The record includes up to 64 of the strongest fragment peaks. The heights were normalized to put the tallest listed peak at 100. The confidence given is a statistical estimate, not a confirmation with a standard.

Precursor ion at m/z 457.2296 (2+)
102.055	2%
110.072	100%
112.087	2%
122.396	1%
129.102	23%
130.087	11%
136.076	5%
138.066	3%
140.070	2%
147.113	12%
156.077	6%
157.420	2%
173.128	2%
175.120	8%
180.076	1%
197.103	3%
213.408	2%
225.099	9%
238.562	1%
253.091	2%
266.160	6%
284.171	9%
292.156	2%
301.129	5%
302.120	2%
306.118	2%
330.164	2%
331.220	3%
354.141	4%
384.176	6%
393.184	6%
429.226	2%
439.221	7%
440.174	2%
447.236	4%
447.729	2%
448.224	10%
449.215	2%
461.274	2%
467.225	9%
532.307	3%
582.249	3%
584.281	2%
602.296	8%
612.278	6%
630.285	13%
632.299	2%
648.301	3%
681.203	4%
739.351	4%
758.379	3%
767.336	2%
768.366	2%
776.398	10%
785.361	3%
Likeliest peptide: HSEIYHK
Est. probability: 0.99
PTMs: none
Molecular formula: C41H60N12O12
Matched intensity: 75%
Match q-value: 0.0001
Source protein: Glycerophosphocholine cholinephosphodiesterase ENPP6 (Enpp6, Q8BGN3)
Residues: 283-289
Taxon: Mus musculus
Ion assignments:
mz,ion
102.055,E immonium
110.072,H immonium
129.102,y1-H2O
130.087,y1-NH3
136.076,Y immonium
147.113,y1
197.103,a2
225.099,b2
266.160,y2-H2O
284.171,y2
301.129,internal-YH
330.164,internal-SEI
354.141,b3
384.176,b6++
429.226,y3-H2O
447.236,y3
448.224,parent-H2O++
449.215,b4-H2O
467.225,b4
602.296,a5
612.278,b5-H2O
630.285,b5
758.379,y6-H2O
776.398,y6

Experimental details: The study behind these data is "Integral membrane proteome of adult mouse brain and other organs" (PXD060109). The sample analysed here came from Mus musculus. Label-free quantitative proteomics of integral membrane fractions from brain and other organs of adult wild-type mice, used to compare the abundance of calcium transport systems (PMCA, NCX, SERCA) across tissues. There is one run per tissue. Sample details: genotype: wild type; material: kidney; extract: integral membrane fraction (carbonate-extracted); time: adult. Enzyme used for proteolysis: trypsin.